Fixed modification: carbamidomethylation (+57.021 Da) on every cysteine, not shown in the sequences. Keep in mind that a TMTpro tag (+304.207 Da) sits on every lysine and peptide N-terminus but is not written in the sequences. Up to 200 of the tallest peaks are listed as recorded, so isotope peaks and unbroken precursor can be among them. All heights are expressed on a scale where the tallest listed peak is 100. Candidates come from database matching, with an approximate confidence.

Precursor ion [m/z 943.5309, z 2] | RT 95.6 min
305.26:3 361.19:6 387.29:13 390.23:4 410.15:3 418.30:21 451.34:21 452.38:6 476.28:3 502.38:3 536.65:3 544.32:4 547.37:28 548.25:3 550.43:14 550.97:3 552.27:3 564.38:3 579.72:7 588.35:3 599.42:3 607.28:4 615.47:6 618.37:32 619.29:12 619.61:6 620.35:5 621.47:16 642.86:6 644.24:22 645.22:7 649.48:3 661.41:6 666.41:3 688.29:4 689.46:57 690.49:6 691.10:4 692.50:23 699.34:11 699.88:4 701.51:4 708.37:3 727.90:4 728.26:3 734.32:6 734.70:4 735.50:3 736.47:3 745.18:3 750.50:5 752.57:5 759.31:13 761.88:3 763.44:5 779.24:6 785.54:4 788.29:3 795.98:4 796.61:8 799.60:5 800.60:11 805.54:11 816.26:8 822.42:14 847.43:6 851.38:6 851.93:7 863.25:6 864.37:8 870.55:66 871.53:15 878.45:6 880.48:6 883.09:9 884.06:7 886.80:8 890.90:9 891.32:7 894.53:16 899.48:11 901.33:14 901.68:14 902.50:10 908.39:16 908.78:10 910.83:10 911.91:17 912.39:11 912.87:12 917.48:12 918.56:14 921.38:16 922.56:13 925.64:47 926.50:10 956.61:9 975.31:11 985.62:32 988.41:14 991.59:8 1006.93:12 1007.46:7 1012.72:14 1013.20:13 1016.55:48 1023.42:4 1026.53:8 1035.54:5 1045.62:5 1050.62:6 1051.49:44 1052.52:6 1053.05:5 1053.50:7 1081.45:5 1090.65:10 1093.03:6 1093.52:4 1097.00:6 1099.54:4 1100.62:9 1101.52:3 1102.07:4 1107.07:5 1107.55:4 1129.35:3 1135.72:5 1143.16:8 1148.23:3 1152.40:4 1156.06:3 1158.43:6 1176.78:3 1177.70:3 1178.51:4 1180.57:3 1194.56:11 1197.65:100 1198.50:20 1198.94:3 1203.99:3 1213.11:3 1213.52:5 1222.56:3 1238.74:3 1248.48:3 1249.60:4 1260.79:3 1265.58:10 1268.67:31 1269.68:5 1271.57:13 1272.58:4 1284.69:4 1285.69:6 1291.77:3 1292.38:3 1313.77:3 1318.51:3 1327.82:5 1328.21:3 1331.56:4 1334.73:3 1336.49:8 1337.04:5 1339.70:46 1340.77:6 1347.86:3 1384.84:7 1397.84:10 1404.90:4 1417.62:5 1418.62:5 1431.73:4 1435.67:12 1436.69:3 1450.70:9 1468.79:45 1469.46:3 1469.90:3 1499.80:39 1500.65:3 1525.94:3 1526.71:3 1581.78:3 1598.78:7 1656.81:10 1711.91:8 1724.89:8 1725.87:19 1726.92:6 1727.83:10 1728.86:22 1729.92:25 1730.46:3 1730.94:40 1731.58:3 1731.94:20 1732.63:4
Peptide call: LEAAPDDAAILDVLR [0.99]
Chemical formula: C77[13C]7H141N19[15N]2O27; Theoretical neutral mass: 1885.0481 Da; Precursor mass error: -0.5 ppm; Matched intensity: 35%; Bonds covered: 13 of 14; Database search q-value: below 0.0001; From protein: PTS system, mannose-specific IIB component (KY5_3188, A0A291Q9L1); Taxon: Streptomyces formicae; Precursor neutral mass: 1885.047 Da; Stretches of unproven order: A9-I10
Fragment matches: 1197.65 (y11), 870.55 (y8), 689.46 (b4), 1016.55 (b7), 1339.70 (y13), 1468.79 (y14), 1499.80 (b12), 985.62 (y9), 618.37 (b3), 1268.67 (y12), 547.37 (b2), 418.30 (b1), 1198.50 (y11 M+1), 871.53 (y8 M+1), 1271.57 (b10), 387.29 (y3), 619.29 (b3 M+1), 1100.62 (y10), 1711.91 (b14), 1598.78 (b13), 1384.84 (b11), 1340.77 (y13 M+1), 615.47 (y5), 690.49 (b4 M+1), 799.60 (y7), 1269.68 (y12 M+1), 1272.58 (b10 M+1), 390.23 (a1), 1101.52 (y10 M+1), 548.25 (b2 M+1), 502.38 (y4), 1500.65 (b12 M+1)

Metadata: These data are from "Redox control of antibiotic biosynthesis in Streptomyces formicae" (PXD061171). The sample derives from Streptomyces formicae. Sample conditions: material: whole-cell biomass; medium: SFM agar; time: 5 days growth. Enzyme used for proteolysis: trypsin. These are CID spectra acquired on Orbitrap Eclipse. Expect fragment mass errors of up to 0.5 m/z.